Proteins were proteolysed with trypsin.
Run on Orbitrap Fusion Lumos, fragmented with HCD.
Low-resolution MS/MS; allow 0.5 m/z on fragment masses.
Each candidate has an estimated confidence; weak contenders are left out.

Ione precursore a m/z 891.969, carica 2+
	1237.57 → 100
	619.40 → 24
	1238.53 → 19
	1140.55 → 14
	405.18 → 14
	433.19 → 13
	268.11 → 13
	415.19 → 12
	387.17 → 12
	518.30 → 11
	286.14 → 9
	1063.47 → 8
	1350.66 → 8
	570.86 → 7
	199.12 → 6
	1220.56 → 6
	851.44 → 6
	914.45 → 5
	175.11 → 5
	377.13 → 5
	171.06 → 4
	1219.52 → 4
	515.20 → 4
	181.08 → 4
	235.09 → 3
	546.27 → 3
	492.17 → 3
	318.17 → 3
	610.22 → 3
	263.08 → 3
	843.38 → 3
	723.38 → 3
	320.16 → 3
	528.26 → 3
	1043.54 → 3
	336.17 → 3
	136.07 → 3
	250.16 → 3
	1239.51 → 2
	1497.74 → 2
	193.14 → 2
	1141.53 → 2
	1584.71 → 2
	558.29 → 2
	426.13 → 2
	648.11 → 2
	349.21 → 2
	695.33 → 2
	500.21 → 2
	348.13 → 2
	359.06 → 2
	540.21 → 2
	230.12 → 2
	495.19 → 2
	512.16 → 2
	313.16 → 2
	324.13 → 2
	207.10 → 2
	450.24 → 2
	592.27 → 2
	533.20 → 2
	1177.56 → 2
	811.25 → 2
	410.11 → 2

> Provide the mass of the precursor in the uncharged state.
1781.923 Da, found by subtracting 1.00728 from the m/z and multiplying the difference by 2.

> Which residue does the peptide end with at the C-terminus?
That is arginine (R).

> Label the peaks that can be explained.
{"175.11": "y1 +R", "387.17": "y3 +PD", "515.20": "y4 +K", "914.45": "y8", "1043.54": "y9 +E", "1140.55": "y10 +P", "570.86": "y10²⁺", "1237.57": "y11 +P", "619.40": "y11²⁺", "1350.66": "y12 +L", "1497.74": "y13 +F", "1584.71": "y14 +S", "199.12": "b2 +PT", "286.14": "b3 +S", "433.19": "b4 +F", "546.27": "b5 +L", "1219.52": "y11-H2O", "1220.56": "y11-NH3", "181.08": "b2-H2O", "268.11": "b3-H2O", "415.19": "b4-H2O", "528.26": "b5-H2O", "723.38": "b7-NH3", "851.44": "b8-H2O", "171.06": "a2", "405.18": "a4", "518.30": "a5", "1141.53": "y10+i", "1238.53": "y11+i"}

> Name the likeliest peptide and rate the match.
PTSFLPPEASQLKPDR, probability 0.99

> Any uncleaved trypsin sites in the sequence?
Count: 0.

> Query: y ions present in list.
y1, y3, y4, y8, y9, y10, y11, y12, y13 and y14.

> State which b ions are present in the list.
b2, b3, b4 and b5.